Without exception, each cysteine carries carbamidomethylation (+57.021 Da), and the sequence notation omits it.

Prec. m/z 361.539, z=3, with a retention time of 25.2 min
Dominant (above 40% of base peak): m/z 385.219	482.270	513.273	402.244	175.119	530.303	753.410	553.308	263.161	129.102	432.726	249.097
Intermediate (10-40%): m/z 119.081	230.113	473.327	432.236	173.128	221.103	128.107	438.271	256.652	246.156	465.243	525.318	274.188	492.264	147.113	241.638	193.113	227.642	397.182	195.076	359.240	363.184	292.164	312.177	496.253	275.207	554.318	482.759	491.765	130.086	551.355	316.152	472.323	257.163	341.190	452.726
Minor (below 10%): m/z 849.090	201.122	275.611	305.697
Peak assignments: y1 = 175.119 | b3^2+ = 193.113 | b4^2+ = 241.638 | y2-NH3 = 257.163 | y2 = 274.188 | b6^2+ = 341.190 | b3 = 385.219 | y3 = 402.244 | b4-NH3 = 465.243 | b4 = 482.270 | y4-NH3 = 513.273 | y4 = 530.303 | b5 = 553.308
Match: LRDPAQQVR (high)
Chemical formula: C45H79N17O14 | Calculated mass: 1081.5992 Da | Intensity explained: 41% | Bonds covered: 6 of 8 | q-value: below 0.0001 | Source protein: Condensin complex subunit 1 (Ncapd2, A0A9J7GFE8) | Protein positions: 1091-1099 | Taxon: Cricetulus griseus | Measured neutral mass: 1081.595 Da

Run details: The sample was sourced from Cricetulus griseus. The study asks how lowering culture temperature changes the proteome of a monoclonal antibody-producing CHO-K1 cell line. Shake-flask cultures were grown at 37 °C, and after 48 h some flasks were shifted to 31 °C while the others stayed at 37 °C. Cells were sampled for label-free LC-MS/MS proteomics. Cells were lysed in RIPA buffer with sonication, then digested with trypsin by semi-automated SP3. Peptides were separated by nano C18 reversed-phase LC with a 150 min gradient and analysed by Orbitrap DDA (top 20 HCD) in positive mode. Sample details: strain: CHO-K1 (monoclonal antibody producing); material: cells; medium: SFM-II; treatment: 37 °C (no shift). Proteins were subjected to digestion with trypsin. The measurements used Orbitrap Eclipse as the mass spectrometer and HCD for fragmentation.